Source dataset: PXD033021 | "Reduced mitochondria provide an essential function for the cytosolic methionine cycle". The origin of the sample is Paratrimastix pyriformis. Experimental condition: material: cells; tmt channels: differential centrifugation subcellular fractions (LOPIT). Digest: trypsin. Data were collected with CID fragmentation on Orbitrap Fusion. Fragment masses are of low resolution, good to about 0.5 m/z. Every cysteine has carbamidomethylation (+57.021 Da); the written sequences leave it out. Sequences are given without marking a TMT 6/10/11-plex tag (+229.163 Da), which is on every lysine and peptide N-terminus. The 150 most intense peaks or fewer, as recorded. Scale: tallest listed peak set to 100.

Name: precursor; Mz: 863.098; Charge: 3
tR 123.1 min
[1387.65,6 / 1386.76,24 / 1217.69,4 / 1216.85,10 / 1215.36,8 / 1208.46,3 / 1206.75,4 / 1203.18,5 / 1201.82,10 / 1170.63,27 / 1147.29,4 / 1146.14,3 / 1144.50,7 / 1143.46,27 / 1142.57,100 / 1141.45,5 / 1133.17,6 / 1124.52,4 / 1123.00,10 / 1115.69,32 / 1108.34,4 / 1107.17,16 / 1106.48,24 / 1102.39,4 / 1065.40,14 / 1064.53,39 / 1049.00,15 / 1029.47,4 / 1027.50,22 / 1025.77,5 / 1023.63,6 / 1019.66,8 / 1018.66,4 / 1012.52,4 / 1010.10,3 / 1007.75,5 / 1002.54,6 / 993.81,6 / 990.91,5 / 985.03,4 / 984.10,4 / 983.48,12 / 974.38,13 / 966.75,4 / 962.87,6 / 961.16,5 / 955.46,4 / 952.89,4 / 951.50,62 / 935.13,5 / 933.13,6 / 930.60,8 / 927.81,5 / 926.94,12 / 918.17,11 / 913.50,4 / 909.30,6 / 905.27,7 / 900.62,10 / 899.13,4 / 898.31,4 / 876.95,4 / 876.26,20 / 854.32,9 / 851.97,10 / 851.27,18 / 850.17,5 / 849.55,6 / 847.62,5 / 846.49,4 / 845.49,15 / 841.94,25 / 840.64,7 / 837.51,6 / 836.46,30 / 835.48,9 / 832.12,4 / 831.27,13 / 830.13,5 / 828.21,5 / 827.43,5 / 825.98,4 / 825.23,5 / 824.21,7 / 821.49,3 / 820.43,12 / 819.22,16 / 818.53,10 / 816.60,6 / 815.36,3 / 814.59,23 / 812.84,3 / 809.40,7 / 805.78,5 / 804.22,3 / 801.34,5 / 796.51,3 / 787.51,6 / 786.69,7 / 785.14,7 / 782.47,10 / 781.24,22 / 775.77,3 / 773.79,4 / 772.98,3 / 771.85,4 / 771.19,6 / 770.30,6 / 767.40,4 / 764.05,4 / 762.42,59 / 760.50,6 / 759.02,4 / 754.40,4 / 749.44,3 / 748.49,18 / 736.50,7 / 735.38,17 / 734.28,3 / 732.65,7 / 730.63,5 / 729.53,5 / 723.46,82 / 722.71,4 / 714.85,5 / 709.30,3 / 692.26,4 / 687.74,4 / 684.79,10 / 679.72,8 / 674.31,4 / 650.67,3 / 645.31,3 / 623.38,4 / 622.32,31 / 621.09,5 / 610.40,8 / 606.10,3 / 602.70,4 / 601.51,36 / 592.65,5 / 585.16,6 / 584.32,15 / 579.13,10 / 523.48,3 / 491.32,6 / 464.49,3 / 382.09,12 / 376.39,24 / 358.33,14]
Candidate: QPEGEQEDPFHLDTLMDK (prob. 99%)
PTMs: only the fixed ones; Chemical formula: C107[13C]8H177N25[15N]2O38S; Monoisotopic mass: 2586.2678 Da; Cleavages seen: 14 of 17; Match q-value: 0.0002; Protein: SNW/SKI-interacting protein A (PAPYR_106, A0ABQ8UUV9); Taxon: Paratrimastix pyriformis; Observed mass: 2586.272 Da
Peaks accounted for: {"376.39": "y1", "491.32": "y2", "622.32": "y3", "735.38": "y4", "836.46": "y5", "951.50": "y6", "1064.53": "y7", "601.51": "y8 2+", "723.46": "y10 2+", "781.24": "y11 2+", "845.49": "y12 2+", "1115.69": "y17 2+", "584.32": "b3", "770.30": "b5", "1027.50": "b7", "1142.57": "b8", "1386.76": "b10", "762.42": "b11 2+", "819.22": "b12 2+", "926.94": "b14 2+", "983.48": "b15 2+", "1049.00": "b16 2+", "1106.48": "b17 2+", "900.62": "y13-H2O 2+", "1124.52": "b8-H2O", "684.79": "b10-H2O 2+", "918.17": "b14-H2O 2+", "358.33": "b1 or y1-H2O", "974.38": "y14 2+ or b15-H2O 2+", "585.16": "b3 M+1", "736.50": "y4 M+1", "837.51": "y5 M+1", "1065.40": "y7 M+1", "1143.46": "b8 M+1", "1387.65": "b10 M+1"}